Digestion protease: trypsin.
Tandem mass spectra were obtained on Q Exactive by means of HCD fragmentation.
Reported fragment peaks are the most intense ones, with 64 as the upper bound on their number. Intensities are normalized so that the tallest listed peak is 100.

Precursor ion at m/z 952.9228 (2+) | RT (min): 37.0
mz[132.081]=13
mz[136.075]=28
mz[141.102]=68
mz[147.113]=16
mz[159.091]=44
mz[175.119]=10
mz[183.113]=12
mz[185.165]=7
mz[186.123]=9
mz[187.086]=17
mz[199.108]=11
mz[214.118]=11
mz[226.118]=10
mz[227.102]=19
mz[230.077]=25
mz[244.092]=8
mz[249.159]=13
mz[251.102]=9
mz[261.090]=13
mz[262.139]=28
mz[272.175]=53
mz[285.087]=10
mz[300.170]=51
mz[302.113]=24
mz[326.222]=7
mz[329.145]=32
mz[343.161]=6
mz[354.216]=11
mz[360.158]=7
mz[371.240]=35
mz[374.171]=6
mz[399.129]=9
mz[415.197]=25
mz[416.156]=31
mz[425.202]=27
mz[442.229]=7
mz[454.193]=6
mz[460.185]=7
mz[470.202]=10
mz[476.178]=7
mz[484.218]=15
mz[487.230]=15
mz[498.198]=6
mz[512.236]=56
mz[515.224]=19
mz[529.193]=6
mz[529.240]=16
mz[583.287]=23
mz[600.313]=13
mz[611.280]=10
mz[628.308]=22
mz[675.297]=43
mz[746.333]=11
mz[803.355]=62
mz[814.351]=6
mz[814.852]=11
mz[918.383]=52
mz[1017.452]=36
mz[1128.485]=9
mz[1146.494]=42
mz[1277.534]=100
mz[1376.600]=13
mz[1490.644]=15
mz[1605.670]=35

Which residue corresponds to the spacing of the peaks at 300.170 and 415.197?
The gap equals 115.027 and corresponds to aspartate (D), which has a residue mass of 115.027.

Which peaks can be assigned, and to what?
147.113 y1 +K, 262.139 y2 +D, 425.202 y3 +Y, 512.236 y4 +S, 675.297 y5 +Y, 746.333 y6 +A, 803.355 y7 +G, 918.383 y8 +D, 1017.452 y9 +V, 1146.494 y10 +E, 1277.534 y11 +M, 1376.600 y12 +V, 1490.644 y13 +N, 1605.670 y14 +D, 300.170 b2 +IW, 415.197 b3 +D, 529.240 b4 +N, 628.308 b5 +V, 1128.485 y10-H2O, 611.280 b5-NH3, 272.175 a2, 600.313 a5, 186.123 int(NV-CO), 214.118 int(NV), 230.077 int(DN), 244.092 int(DGA), 251.102 int(YS), 261.090 int(ME), 302.113 int(WD), 329.145 int(DNV), 343.161 int(VDGA), 360.158 int(VME), 416.156 int(WDN), 460.185 int(DNVM), 515.224 int(WDNV), 529.193 int(YSYD), 136.075 immonium Y, 159.091 immonium W

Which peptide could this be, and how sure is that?
IWDNVMEVDGAYSYDK (prob. 0.99)

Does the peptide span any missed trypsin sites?
None present.